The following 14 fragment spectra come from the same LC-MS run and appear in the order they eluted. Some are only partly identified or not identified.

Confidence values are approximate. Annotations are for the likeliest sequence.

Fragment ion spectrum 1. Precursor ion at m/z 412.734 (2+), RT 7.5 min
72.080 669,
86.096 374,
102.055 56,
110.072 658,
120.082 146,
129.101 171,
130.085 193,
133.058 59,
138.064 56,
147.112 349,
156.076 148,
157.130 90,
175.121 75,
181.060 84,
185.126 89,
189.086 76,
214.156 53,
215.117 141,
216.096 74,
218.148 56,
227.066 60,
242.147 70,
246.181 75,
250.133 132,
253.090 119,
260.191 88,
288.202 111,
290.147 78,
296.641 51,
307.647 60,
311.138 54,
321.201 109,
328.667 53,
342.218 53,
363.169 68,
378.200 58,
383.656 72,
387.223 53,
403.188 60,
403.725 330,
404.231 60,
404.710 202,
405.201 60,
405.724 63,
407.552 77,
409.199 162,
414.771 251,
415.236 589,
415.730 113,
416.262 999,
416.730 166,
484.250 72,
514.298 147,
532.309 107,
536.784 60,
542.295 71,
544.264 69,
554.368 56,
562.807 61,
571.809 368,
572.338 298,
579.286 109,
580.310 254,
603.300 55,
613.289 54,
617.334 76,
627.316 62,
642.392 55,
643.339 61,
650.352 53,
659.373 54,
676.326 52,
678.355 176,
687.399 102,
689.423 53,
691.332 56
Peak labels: y1+ +K = 147.112; y2+ +V = 246.181; y7+ = 687.399; b2+ +HN[Deamidated] = 253.090; b6+ = 579.286; b6++ = 290.147; b7+ +V = 678.355; y1-H2O+ = 129.101; y1-NH3+ = 130.085; precursor-H2O++ = 403.725; immonium V = 72.080; immonium L/I = 86.096; immonium H = 110.072
Putative peptide: HN[Deamidated]GVGLVK
Probability: 0.30
Also possible: nothing close
Precursor neutral mass: 823.453 Da

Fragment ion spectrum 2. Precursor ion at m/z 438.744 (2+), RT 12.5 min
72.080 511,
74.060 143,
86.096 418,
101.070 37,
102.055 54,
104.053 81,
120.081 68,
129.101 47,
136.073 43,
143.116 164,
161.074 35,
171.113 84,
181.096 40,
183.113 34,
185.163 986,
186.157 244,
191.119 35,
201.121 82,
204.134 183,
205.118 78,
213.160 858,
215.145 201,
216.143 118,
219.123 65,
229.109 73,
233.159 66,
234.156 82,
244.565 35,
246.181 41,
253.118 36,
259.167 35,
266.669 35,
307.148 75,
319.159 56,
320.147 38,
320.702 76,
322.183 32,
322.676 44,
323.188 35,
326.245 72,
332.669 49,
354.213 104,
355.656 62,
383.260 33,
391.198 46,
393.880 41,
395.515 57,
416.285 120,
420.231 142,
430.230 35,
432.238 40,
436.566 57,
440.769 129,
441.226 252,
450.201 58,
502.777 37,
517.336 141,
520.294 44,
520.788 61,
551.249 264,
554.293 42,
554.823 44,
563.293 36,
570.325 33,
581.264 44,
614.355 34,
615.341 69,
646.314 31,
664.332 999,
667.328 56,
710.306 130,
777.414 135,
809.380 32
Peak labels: y2+ +GK = 204.134; y3+ +N[Deamidated] = 319.159; y4+ +M = 450.201; y5+ +T = 551.249; y6+ +I = 664.332; y6++ = 332.669; y7+ +I = 777.414; b2+ +VI = 213.160; b3+ +I = 326.245; y1-H2O+ = 129.101; a2+ = 185.163; precursor-NH3++ = 430.230; immonium V = 72.080; immonium T = 74.060; immonium L/I = 86.096; immonium M = 104.053
Putative peptide: VIITMN[Deamidated]GK
Probability: 0.98
Also possible: nothing close
Formula: C38H69N9O12S
Intensity explained: 55%
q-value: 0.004
Precursor neutral mass: 875.473 Da
Stretches of unproven order: G7-K8

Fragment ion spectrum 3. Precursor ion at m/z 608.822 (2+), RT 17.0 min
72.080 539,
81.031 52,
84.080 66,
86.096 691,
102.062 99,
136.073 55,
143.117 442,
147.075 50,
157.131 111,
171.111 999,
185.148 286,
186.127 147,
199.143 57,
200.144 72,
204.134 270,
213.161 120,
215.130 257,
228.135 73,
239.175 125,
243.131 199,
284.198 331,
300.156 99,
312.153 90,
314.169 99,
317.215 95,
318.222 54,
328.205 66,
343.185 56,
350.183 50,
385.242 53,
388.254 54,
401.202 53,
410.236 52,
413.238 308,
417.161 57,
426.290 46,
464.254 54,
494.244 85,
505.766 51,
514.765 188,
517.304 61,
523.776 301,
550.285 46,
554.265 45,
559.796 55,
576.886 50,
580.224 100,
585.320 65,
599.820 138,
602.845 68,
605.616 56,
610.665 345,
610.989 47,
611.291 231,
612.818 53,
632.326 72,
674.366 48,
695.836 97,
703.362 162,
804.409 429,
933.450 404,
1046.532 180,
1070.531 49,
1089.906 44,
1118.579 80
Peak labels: y2+ +GK = 204.134; y3+ +L = 317.215; y4+ +A = 388.254; y5+ +E = 517.304; y6+ +D = 632.326; y7+ +A = 703.362; y8+ +T = 804.409; y9+ +E = 933.450; y10+ +L = 1046.532; y10++ = 523.776; b2+ +VA = 171.111; b3+ +L = 284.198; b4+ +E = 413.238; b6+ +TA = 585.320; b11+ = 1070.531; y7-H2O++ = 343.185; y10-H2O++ = 514.765; y11-H2O++ = 550.285; a2+ = 143.117; a4+ = 385.242; precursor-H2O++ = 599.820; int(LE) = 243.131; int(ALE) = 314.169; int(ETAD) = 417.161; immonium V = 72.080; immonium K-NH3 = 84.080; immonium L/I = 86.096
Putative peptide: VALETADEALGK
Probability: 0.99
Also possible: nothing close
Formula: C52H89N13O20
Intensity explained: 64%
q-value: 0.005
Precursor neutral mass: 1215.629 Da
Stretches of unproven order: V1-A2

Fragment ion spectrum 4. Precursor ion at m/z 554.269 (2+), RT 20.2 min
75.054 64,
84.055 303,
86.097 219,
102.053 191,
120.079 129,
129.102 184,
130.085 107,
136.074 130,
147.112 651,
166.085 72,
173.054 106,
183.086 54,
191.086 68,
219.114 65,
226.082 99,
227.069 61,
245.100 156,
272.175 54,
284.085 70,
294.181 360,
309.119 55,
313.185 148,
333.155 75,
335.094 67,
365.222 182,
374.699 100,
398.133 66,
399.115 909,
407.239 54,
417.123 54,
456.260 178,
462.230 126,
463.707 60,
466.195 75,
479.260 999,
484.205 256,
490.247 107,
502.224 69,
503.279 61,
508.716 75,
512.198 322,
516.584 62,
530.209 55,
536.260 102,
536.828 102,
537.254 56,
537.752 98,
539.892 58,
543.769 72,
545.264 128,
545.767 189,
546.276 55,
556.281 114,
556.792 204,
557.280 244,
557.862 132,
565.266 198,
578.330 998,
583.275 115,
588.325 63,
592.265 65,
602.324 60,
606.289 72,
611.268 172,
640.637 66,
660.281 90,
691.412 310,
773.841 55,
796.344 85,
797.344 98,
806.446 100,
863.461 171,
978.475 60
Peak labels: y1+ +K = 147.112; y2+ +F = 294.181; y3+ +A = 365.222; y4+ +N = 479.260; y5+ +V = 578.330; y6+ +L = 691.412; y7+ +D = 806.446; y8+ +G = 863.461; b4+ = 417.123; b5+ +L = 530.209; y1-H2O+ = 129.102; y1-NH3+ = 130.085; y4-NH3+ = 462.230; b2-H2O+ = 227.069; b3-H2O+ = 284.085; b4-H2O+ = 399.115; b5-H2O+ = 512.198; b6-H2O+ = 611.268; b8-H2O+ = 796.344; a1+ = 102.053; precursor-H2O++ = 545.264; int(N[Deamidated]G) = 173.054; int(AF) = 219.114; int(NAF) = 333.155; immonium L/I = 86.097; immonium F = 120.079
Putative peptide: EN[Deamidated]GDLVNAFK
Probability: 0.98
Also possible: nothing close
Formula: C48H74N12O18
Intensity explained: 59%
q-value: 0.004
Precursor neutral mass: 1106.523 Da
Stretches of unproven order: E1-N2

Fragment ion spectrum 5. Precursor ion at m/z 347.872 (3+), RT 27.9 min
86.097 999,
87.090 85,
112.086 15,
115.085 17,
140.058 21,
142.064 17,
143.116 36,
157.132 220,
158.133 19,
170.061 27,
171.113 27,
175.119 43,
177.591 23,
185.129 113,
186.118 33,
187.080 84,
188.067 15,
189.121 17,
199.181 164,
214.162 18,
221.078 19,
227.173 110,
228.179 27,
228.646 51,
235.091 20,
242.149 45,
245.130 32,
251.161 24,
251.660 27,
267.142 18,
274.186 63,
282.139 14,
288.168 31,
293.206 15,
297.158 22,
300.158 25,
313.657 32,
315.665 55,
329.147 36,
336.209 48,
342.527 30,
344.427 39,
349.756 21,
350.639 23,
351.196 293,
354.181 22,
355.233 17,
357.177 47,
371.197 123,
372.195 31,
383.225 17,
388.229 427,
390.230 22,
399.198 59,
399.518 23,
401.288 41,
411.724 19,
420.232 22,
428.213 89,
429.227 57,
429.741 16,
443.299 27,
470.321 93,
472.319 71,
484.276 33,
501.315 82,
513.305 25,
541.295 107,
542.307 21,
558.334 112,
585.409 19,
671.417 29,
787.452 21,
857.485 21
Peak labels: y1+ +R = 175.119; y2+ +V = 274.186; y3+ +N = 388.229; y4+ +L = 501.315; y4++ = 251.161; y5+ +G = 558.334; y6+ +L = 671.417; y6++ = 336.209; y8+ +AD = 857.485; b2+ +AI = 185.129; b4+ +AD = 371.197; b5+ +L = 484.276; b6+ +G = 541.295; y8-H2O++ = 420.232; a2+ = 157.132; a6+ = 513.305; int(LG) = 171.113; int(IAD) = 300.158; int(ADLG) = 357.177; immonium L/I = 86.097; immonium R-NH3 = 112.086; a2+ isotope = 158.133
Putative peptide: AIADLGLNVR
Probability: 0.99
Also possible: nothing close
Formula: C45H80N14O14
Intensity explained: 55%
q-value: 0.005
Precursor neutral mass: 1040.594 Da
Stretches of unproven order: A1-I2, A3-D4

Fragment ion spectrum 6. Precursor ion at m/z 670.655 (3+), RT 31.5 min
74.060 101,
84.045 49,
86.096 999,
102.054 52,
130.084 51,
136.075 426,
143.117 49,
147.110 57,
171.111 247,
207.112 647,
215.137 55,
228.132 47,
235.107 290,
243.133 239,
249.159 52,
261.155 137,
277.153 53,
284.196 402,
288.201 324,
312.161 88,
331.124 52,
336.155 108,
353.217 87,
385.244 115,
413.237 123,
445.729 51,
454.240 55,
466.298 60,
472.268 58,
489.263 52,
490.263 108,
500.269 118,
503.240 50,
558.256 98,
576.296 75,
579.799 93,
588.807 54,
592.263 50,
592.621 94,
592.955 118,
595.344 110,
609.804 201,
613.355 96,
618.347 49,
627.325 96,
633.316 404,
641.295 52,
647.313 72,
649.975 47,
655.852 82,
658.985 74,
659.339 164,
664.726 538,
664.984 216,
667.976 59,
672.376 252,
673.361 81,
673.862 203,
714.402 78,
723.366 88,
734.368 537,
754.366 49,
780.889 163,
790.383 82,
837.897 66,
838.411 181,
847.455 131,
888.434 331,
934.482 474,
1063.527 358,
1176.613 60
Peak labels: y2+ +LR = 288.201; y4+ +SD = 490.263; y5+ +H = 627.325; y6+ +Y = 790.383; y10++ = 609.804; y11++ +V = 659.339; y12++ +Q = 723.366; y13++ +D = 780.889; y14++ +N = 837.897; y15++ +T = 888.434; y15+++ = 592.621; b2+ +AY = 235.107; b3+ +T = 336.155; a2+ = 207.112; precursor-NH3+++ = 664.984; int(TND) = 331.124; immonium T = 74.060; immonium Q-NH3 = 84.045; immonium L/I = 86.096; immonium Y = 136.075; y15+++ isotope = 592.955
Putative peptide: AYTNDQVLTDVYHSDLR
Probability: 0.99
Also possible: nothing close
Formula: C87H132N24O31
Intensity explained: 42%
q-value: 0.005
Precursor neutral mass: 2008.943 Da
Stretches of unproven order: A1-Y2, L8-V11, S14-D15, L16-R17

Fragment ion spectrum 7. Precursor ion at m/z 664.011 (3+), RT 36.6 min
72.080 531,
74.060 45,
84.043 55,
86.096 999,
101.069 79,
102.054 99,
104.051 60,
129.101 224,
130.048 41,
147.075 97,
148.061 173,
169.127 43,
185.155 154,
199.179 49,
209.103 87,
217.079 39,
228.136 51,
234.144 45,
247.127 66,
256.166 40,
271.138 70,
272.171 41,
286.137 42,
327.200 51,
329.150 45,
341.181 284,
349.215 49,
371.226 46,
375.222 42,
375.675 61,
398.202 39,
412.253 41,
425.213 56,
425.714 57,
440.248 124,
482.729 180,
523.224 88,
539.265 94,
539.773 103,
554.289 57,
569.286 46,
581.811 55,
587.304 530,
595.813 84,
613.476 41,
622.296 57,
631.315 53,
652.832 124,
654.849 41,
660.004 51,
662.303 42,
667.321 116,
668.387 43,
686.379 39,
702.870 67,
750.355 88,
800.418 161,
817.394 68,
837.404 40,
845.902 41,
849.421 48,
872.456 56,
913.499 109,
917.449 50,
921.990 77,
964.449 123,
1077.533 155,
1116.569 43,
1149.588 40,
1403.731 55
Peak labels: y1+ +E = 148.061; y2+ +V = 247.127; y3+ +K = 375.222; y5+ +PD = 587.304; y6+ +V = 686.379; y7+ +N = 800.418; y8+ +I = 913.499; b2+ +AH = 209.103; b5+ +NAE = 523.224; b6+ +V = 622.296; b7+ +Q = 750.355; b7++ = 375.675; b8+ +V = 849.421; b8++ = 425.213; b9+ +D = 964.449; b9++ = 482.729; b10+ +L = 1077.533; b10++ = 539.265; b11++ +I = 595.813; b12++ +N = 652.832; b13+ +V = 1403.731; b16++ +PDK = 872.456; b17++ +V = 921.990; y1-H2O+ = 130.048; y5-H2O+ = 569.286; int(VQ) = 228.136; int(VQV) = 327.200; int(PDK) = 341.181; int(VPDK) = 440.248; immonium V = 72.080; immonium L/I = 86.096; immonium Q = 101.069; immonium E = 102.054; b8++ isotope = 425.714
Putative peptide: AHNAEVQVDLINVPDKVE
Probability: 0.99
Also possible: nothing close
Formula: C86H140N24O30
Intensity explained: 69%
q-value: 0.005
Precursor neutral mass: 1989.011 Da
Stretches of unproven order: A1-H2, N3-E5, P14-D15

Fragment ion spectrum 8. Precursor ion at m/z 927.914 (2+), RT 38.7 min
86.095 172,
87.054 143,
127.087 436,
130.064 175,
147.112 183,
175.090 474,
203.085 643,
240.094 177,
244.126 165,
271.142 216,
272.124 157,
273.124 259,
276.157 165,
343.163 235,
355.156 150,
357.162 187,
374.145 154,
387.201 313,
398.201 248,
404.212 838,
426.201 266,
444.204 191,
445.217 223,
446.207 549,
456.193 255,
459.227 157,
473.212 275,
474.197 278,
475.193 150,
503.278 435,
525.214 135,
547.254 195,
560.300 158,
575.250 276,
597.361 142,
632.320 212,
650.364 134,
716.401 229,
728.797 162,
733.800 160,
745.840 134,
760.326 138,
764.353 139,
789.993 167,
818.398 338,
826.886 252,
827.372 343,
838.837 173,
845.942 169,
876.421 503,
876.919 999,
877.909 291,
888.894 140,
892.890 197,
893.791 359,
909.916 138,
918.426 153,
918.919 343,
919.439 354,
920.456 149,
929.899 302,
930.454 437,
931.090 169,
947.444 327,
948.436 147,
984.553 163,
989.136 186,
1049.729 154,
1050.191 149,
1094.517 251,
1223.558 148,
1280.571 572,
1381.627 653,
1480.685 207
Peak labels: y1+ +K = 147.112; y2+ +E = 276.157; y3+ +Q = 404.212; y4+ +V = 503.278; y5+ +E = 632.320; y6+ +W = 818.398; y7+ +E = 947.444; y8+ +F = 1094.517; y9+ +E = 1223.558; y10+ +G = 1280.571; y11+ +T = 1381.627; y12+ +V = 1480.685; b2+ +AM = 203.085; b4+ +NG = 374.145; b5+ +V = 473.212; b8+ +TGE = 760.326; b5-NH3+ = 456.193; a2+ = 175.090; a5+ = 445.217; precursor-H2O++ = 918.426; precursor-NH3++ = 918.919; immonium N = 87.054
Putative peptide: AMNGVTGEFEWEVQEK at M+1
Probability: 0.45
Also possible: AMN[Deamidated]GVTGEFEWEVQEK (0.40)
The 1 Da shift has two readings: isotope or deamidation.
Precursor neutral mass: 1853.813 Da (M+1 peak)

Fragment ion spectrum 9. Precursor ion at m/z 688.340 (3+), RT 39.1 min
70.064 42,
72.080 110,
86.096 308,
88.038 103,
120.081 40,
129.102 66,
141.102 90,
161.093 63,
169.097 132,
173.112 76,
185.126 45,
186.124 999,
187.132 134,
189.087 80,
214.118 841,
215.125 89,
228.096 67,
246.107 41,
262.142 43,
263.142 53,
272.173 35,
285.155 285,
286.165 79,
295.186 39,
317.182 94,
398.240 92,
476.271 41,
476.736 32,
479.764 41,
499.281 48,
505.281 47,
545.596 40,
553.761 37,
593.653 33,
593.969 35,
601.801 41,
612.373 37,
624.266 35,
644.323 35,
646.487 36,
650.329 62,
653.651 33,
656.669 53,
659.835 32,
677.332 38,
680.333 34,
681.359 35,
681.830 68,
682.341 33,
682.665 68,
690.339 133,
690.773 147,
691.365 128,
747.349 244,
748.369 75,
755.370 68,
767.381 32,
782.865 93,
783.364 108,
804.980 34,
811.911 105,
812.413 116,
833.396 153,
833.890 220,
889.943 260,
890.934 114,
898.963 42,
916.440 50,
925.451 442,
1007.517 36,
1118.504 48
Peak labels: y2+ +DK = 262.142; y4+ +TL = 476.271; y13++ = 747.349; y14++ +A = 782.865; y15++ +T = 833.396; y16++ +L = 889.943; y17++ +A = 925.451; y18+++ +V = 650.329; b2+ +NV = 214.118; b3+ +A = 285.155; b4+ +L = 398.240; b5+ +T = 499.281; y1-H2O+ = 129.102; y17-H2O++ = 916.440; a2+ = 186.124; precursor-H2O+++ = 682.341; precursor-NH3+++ = 682.665; int(AP-CO) = 141.102; int(AP) = 169.097; immonium P = 70.064; immonium V = 72.080; immonium L/I = 86.096; immonium D = 88.038; immonium F = 120.081; y14++ isotope = 783.364
Putative peptide: NVALTAPYFHN[Deamidated]GSVDTLDK
Probability: 0.75
Also possible: nothing close
Precursor neutral mass: 2061.998 Da

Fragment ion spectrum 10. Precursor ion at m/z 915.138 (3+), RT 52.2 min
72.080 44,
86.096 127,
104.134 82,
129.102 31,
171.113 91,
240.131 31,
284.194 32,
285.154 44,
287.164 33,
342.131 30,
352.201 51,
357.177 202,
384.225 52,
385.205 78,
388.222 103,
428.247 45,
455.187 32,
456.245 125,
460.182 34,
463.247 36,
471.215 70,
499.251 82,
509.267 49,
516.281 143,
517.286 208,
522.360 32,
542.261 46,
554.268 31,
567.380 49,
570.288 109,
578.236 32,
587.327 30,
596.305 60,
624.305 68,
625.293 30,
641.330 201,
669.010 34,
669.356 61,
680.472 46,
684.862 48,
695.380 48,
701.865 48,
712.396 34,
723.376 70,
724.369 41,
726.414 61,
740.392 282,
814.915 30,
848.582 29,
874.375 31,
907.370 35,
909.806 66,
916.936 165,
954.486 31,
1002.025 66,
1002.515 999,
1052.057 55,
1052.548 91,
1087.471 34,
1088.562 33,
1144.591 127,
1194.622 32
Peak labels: y4+ = 388.222; y8+ = 726.414; y21++ = 1002.515; y22++ +V = 1052.057; y24++ +NA = 1144.591; b2+ +VA = 171.113; b4+ +AD = 357.177; b5+ +V = 456.245; b6+ +N = 570.288; b7+ +A = 641.330; b8+ +V = 740.392; y1-H2O+ = 129.102; b7-NH3+ = 624.305; b8-NH3+ = 723.376; a8+ = 712.396; int(VNA) = 285.154; int(VNAV) = 384.225; immonium V = 72.080; immonium L/I = 86.096
Putative peptide: VAADVNAVPPSGIAGLDAFHN[Deamidated]GAPLPGSK
Probability: 0.75
Also possible: nothing close
Precursor neutral mass: 2742.392 Da

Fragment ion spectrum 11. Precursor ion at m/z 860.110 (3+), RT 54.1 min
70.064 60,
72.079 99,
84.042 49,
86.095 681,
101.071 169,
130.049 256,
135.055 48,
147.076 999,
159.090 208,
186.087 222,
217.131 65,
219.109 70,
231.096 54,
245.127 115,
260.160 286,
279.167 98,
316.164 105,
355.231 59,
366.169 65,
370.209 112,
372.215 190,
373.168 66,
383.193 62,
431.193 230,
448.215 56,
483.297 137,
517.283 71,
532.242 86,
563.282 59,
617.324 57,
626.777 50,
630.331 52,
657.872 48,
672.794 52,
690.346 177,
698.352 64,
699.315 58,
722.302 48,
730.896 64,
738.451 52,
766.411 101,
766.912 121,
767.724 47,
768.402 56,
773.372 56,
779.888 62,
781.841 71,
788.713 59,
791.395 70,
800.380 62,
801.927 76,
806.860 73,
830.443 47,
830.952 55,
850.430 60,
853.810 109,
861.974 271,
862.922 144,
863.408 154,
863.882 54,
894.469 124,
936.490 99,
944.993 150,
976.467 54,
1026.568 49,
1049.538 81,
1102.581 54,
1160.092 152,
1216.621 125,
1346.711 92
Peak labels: y1+ +Q = 147.076; y2+ +L = 260.160; y6+ = 690.346; y7+ +T = 791.395; y9+ +GQ = 976.467; b4+ = 370.209; b5+ +I = 483.297; b8+ +VGV = 738.451; b11++ +HTG = 517.283; b15++ = 730.896; b16++ +A = 766.411; b17++ +A = 801.927; b18++ +G = 830.443; b19++ +Q = 894.469; b20++ +T = 944.993; b23++ +PFA = 1102.581; b24++ +D = 1160.092; b25++ +L = 1216.621; y1-NH3+ = 130.049; y7-H2O+ = 773.372; b14-H2O++ = 657.872; b20-NH3++ = 936.490; int(GQ) = 186.087; int(PF-CO) = 217.131; int(PF) = 245.127; int(PFA) = 316.164; int(PFAD) = 431.193; immonium P = 70.064; immonium V = 72.079; immonium L/I = 86.095; immonium Q = 101.071; b16++ isotope = 766.912; b18++ isotope = 830.952
Putative peptide: LGAQIVGVHTGLDAQAAGQTPFADLQ
Probability: 0.99
Also possible: nothing close
Formula: C113H180N32O37
Intensity explained: 64%
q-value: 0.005
Precursor neutral mass: 2577.308 Da
Stretches of unproven order: L1-Q4, V6-V8, H9-G11, L12-Q15, P21-A23

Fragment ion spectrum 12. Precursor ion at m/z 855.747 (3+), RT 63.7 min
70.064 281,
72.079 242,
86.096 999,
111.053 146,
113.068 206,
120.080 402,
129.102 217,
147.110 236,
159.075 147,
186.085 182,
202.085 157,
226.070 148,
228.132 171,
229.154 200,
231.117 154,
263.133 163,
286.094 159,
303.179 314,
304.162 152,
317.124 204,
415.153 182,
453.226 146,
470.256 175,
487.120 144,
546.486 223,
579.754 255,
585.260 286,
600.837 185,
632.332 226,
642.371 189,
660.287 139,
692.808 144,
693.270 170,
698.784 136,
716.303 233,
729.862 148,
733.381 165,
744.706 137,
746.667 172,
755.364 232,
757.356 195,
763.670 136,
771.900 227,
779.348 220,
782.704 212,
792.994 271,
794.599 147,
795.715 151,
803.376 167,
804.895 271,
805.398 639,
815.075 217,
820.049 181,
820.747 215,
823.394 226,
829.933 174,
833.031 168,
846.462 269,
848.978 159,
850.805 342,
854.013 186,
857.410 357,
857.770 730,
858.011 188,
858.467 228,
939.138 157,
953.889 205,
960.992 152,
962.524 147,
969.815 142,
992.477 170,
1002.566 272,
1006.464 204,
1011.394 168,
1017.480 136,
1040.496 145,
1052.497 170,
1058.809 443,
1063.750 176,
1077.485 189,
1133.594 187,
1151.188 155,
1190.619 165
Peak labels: y2+ +QR = 303.179; y5+ +DTL = 632.332; y6+ +T = 733.381; y7+ +I = 846.462; y9+ +GV = 1002.566; y10+ +M = 1133.594; y11+ +G = 1190.619; b2+ +NA = 186.085; b4+ +ND = 415.153; b6+ +GI = 585.260; immonium V = 72.079; immonium L/I = 86.096
Putative peptide: NANDGISMAQTAEAGMGVITDTLQR at M+1
Probability: 0.90
Also possible: nothing close
Formula: C103H174N32O40S2
Intensity explained: 19%
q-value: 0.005
Precursor neutral mass: 2564.219 Da (M+1 peak)
Stretches of unproven order: N1-A2, N3-D4, G5-I6, S7-A14, G17-V18, D21-L23, Q24-R25

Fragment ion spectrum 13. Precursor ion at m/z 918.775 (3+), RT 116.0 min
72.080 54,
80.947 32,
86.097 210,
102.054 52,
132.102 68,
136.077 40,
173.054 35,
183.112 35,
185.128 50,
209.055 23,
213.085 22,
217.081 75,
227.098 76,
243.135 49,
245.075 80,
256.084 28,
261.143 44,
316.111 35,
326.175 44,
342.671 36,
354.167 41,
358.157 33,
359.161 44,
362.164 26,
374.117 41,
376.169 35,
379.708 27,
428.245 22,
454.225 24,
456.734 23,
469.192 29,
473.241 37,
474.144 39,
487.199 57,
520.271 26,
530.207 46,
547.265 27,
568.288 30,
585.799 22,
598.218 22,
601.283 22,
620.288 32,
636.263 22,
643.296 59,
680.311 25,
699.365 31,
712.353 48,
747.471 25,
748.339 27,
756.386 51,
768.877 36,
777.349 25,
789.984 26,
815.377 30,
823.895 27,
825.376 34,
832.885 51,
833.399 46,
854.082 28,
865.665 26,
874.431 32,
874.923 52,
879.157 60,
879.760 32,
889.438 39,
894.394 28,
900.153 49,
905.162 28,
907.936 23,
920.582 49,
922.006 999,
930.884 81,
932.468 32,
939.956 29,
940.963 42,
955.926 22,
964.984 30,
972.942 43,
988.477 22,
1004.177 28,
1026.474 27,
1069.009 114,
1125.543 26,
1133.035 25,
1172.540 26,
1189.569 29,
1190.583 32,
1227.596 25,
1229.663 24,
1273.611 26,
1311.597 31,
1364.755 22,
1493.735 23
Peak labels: y1+ +I = 132.102; y2+ +E = 261.143; y3+ +D = 376.169; b6+ = 643.296; b7+ +I = 756.386; b14++ = 768.877; b15++ +Q = 832.885; b16++ +L = 889.438; b17++ +T = 939.956; b21++ = 1189.569; b23++ +DE = 1311.597; y2-H2O+ = 243.135; y3-H2O+ = 358.157; y4-H2O+ = 487.199; b15-H2O++ = 823.895; immonium V = 72.080; immonium L/I = 86.097; immonium E = 102.054
Putative peptide: IDVEDAIGVMHQVEQLTQELEDEI at M+1
Probability: 0.80
Also possible: IDVEDAIGVMHQVEQLTQ[Deamidated]ELEDEI (0.10)
The 1 Da shift has two readings: isotope or deamidation.
Precursor neutral mass: 2753.303 Da (M+1 peak)

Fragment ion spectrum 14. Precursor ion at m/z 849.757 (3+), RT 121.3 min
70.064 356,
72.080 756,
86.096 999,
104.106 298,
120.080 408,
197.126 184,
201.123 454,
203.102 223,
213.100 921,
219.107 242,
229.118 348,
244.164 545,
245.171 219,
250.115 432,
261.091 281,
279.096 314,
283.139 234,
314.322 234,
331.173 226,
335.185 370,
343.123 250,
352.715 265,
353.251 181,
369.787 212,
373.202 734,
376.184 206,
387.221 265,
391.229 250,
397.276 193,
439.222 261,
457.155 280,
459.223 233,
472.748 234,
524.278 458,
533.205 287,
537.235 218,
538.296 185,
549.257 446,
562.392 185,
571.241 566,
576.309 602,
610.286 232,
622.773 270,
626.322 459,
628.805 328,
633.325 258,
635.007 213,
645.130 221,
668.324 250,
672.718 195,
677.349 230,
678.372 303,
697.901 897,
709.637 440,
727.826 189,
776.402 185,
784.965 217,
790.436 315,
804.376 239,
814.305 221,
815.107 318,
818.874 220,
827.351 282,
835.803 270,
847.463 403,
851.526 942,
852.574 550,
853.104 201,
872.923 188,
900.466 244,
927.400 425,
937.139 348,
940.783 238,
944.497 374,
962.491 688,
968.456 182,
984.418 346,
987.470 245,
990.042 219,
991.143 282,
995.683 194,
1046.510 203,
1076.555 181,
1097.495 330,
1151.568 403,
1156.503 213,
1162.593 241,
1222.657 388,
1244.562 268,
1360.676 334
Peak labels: y2+ +PK = 244.164; y3+ +F = 391.229; y5+ +GQ = 576.309; y6+ +T = 677.349; y7+ +L = 790.436; y8+ +G = 847.463; y9+ +N[Deamidated] = 962.491; y10++ +L = 538.296; y11+ +F = 1222.657; b2+ +DL = 229.118; b8+ = 927.400; y7-NH3++ = 387.221; y9-H2O+ = 944.497; y9-H2O++ = 472.748; y21-NH3++ = 1151.568; a2+ = 201.123; int(FLN[Deamidated]) = 376.184; int(PDED) = 457.155; immonium P = 70.064; immonium V = 72.080; immonium L/I = 86.096; immonium F = 120.080; y2+ isotope = 245.171
Putative peptide: DLPDEDIEDIVAFLN[Deamidated]GLTGQFPK
Probability: 0.98
Also possible: nothing close
Formula: C115H175N25O40
Intensity explained: 31%
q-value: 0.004
Precursor neutral mass: 2546.249 Da
Stretches of unproven order: D1-L2, P3-E8, D9-A12, G19-Q20, P22-K23

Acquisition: Sample: Methylotuvimicrobium alcaliphilum 20Z. Batch cultures in 10 ml Pi medium (3% NaCl) under methane:air at 30°C; cells harvested at 24 and 48 h, stored at −80°C; whole-proteome digestion and LC-MS/MS per published protocol; label-free NSAF quantification. Enzymatic digestion was performed using trypsin. The peptides were measured on 6550 iFunnel Q-TOF LC/MS.